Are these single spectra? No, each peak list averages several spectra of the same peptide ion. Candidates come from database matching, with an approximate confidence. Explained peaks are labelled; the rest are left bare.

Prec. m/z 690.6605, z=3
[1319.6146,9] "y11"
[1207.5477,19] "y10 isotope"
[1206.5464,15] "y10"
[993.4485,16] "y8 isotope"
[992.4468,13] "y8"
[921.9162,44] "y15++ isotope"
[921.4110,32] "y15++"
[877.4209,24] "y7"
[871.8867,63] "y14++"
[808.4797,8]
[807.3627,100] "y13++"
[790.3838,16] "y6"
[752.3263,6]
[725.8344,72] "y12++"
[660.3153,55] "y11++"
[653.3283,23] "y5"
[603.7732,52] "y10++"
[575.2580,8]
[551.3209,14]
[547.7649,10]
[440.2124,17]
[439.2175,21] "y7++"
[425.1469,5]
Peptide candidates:
1) EVVEYMLDVDSHMFSLR 99%
Elemental formula: C91H140N22O29S2
Matched intensity: 89%
Cleavages seen: 10 of 16
Order taken from the database: E1-V2, D8-V9, M13-R17

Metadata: Species of origin: Zea mays. Method used for fragmentation: CID.